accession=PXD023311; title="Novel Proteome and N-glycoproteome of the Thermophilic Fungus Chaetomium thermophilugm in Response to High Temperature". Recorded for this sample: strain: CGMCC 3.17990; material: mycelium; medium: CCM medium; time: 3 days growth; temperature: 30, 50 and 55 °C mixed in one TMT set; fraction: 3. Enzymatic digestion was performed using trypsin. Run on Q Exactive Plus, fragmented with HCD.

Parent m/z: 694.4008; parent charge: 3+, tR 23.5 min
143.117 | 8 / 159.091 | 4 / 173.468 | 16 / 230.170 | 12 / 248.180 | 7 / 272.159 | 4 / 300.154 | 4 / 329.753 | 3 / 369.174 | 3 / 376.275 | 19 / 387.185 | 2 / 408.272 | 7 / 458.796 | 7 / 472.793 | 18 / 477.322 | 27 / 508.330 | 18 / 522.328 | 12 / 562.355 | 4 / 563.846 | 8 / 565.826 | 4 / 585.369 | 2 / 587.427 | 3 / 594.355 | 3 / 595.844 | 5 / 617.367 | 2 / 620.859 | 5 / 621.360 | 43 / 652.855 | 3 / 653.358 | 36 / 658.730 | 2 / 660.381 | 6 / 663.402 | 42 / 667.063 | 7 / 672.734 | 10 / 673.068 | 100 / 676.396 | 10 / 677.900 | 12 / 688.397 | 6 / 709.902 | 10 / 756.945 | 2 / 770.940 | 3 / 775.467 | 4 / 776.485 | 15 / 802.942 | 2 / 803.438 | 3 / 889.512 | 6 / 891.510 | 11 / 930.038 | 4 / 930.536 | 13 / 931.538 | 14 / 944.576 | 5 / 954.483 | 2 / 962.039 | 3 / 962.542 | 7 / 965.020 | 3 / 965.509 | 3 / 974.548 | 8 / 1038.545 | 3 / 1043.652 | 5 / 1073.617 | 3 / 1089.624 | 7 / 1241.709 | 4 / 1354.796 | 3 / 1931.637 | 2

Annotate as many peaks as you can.
* 673.068 = parent-CH4SO+++
* 663.402 = y3+
* 653.358 = b7++
* 477.322 = y2+
* 376.275 = y1+
* 472.793 = b4++
* 776.485 = y4+
* 522.328 = b5++
* 230.170 = cleaved tag
* 891.510 = y5+
* 709.902 = b8++
* 974.548 = y6-CH4SO+
* 408.272 = b3++
* 688.397 = parent-H2O+++
* 1043.652 = b5+
* 944.576 = b4+
* 595.844 = b6++
* 1241.709 = b7-CH4SO+
* 159.091 = W immonium
* 587.427 = b1+
* 803.438 = b9++ isotope
* 1073.617 = y7-CH4SO+
* 1038.545 = y6+
* 1354.796 = b8-CH4SO+
* 802.942 = b9++

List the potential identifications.
(tmt)-K(tmt)VEEVM(ox)DIWTK(tmt)
Match confidence: 0.99